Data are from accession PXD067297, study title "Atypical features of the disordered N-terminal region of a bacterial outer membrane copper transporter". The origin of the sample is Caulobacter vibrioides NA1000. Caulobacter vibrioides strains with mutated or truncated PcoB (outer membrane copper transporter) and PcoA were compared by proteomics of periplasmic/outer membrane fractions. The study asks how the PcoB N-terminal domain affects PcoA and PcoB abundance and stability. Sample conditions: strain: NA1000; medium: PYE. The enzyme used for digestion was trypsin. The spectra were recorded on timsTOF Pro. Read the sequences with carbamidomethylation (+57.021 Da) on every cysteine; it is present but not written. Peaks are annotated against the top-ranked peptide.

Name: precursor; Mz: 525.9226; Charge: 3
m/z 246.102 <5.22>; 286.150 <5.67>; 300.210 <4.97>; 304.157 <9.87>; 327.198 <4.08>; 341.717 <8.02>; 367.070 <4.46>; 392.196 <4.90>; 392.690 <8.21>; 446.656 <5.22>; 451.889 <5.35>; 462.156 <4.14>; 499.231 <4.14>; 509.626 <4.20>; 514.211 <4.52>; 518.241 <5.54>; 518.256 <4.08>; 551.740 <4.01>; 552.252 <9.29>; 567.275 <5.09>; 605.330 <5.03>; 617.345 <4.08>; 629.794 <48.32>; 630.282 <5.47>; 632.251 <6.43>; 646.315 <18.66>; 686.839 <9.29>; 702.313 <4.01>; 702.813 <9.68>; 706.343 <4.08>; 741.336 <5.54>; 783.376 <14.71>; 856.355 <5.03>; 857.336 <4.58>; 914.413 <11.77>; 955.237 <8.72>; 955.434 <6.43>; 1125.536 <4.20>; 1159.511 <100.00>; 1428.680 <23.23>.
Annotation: 304.157 = y2; 518.256 = y4; 646.315 = y5; 783.376 = y6; 392.196 = y6 2+; 914.413 = y7; 1159.511 = y10; 629.794 = y11 2+; 1428.680 = y13; 286.150 = y2-H2O; 499.231 = y8-H2O 2+; 706.343 = y13-NH3 2+
Leading candidate: FGLVGSTMHQVDER (prob. 99%)
Elemental formula: C67H106N20O22S; Calculated monoisotopic mass: 1574.7511 Da; Explained intensity: 61%; Cleavages seen: 8 of 13; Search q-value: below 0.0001; Protein match: Succinyl-diaminopimelate desuccinylase (dapE, B8GYE7); Protein positions: 348-361; Species: Caulobacter vibrioides; Neutral mass: 1574.746 Da; Peptide ends: one end was not made by the enzyme